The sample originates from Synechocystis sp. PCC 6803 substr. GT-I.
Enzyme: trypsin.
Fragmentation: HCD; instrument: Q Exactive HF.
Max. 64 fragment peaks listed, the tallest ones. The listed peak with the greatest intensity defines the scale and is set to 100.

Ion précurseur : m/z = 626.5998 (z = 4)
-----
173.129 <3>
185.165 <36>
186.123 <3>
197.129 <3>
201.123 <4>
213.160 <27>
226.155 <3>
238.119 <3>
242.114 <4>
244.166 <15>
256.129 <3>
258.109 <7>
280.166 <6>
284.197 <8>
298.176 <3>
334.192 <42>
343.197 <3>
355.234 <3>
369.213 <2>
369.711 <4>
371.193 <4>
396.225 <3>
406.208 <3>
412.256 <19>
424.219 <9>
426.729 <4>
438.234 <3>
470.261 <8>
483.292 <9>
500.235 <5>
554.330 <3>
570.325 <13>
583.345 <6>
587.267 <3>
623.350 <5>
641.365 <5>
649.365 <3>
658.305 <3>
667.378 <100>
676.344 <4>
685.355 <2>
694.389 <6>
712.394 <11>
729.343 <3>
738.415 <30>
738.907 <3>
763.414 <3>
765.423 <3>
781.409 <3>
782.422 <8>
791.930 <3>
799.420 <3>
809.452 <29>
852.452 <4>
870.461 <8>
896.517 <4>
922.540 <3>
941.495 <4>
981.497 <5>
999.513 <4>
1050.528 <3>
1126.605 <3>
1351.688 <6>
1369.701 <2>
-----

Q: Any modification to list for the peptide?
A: The answer is no.

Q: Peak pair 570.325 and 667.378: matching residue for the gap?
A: Gap of 97.053 observed, consistent with residue mass 97.053 for proline (P).

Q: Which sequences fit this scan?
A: IVAADIESAAGKPVTASIAAPSAPAPK
Confidence: high
Runners-up: n/a

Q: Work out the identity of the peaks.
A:
173.129,int. VT-CO
185.165,a2
186.123,int. GK
197.129,int. PV
201.123,int. VT
213.160,b2
226.155,y2-H2O
238.119,int. APS-H2O
244.166,y2
256.129,int. APS
258.109,int. AAD
284.197,b3
298.176,y3-NH3
334.192,y7 2+
343.197,int. ASIA
355.234,b4
369.213,int. PVTA
369.711,y8 2+
371.193,int. AADI
396.225,y9-H2O 2+
412.256,y4
424.219,int. PSAPA
470.261,b5
483.292,y5
570.325,y6
583.345,b6
649.365,y7-H2O
667.378,y7
712.394,b7
738.415,y8
738.907,b16-H2O 2+
781.409,b8-H2O
782.422,b17-H2O 2+
799.420,b8
809.452,y9
852.452,b9-H2O
870.461,b9
922.540,y10
941.495,b10
1126.605,b12

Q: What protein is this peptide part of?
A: Dihydrolipoamide acetyltransferase component of pyruvate dehydrogenase complex (odhB, P74510), residues 167 to 193.